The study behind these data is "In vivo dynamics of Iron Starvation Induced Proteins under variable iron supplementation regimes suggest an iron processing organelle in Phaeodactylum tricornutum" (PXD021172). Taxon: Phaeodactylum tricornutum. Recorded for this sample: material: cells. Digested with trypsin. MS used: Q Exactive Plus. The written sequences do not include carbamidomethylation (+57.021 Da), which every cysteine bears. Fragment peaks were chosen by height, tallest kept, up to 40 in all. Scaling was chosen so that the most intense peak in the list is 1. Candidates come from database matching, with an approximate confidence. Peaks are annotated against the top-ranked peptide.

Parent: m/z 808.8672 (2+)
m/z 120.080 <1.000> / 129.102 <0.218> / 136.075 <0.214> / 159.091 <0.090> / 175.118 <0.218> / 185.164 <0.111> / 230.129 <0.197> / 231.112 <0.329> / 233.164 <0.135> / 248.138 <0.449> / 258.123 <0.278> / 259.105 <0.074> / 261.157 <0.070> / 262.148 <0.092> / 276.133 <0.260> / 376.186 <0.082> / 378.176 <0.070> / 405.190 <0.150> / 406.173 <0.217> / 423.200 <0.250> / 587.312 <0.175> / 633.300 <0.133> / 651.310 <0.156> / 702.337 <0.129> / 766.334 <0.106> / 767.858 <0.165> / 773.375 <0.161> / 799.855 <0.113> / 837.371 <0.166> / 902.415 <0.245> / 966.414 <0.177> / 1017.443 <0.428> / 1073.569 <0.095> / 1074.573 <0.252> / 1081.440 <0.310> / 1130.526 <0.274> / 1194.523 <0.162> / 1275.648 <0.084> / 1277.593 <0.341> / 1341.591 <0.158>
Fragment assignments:
175.118 → y1 +R
262.148 → y2 +S
766.334 → y6
837.371 → y7 +A
1081.440 → y9 +DE
1194.523 → y10 +L
1341.591 → y11 +F
276.133 → b2 +QF
423.200 → b3 +F
651.310 → b5 +LD
966.414 → b8 +EAD
587.312 → y5-CH4SO
702.337 → y6-CH4SO
773.375 → y7-CH4SO
902.415 → y8-CH4SO
1017.443 → y9-CH4SO
1130.526 → y10-CH4SO
1277.593 → y11-CH4SO
258.123 → b2-H2O
259.105 → b2-NH3
405.190 → b3-H2O
406.173 → b3-NH3
633.300 → b5-H2O
248.138 → a2
799.855 → precursor-H2O 2+
233.164 → int FL-CO
261.157 → int FL
376.186 → int FLD
120.080 → immonium F
Best hit: QFFLDEADEM(ox)LSR
ID confidence: 99%
Also possible: none in contention
Formula: C70H105N17O25S
Precursor mass error: +0.6 ppm
Backbone bonds with an ion: 9 of 12
Organism: Phaeodactylum tricornutum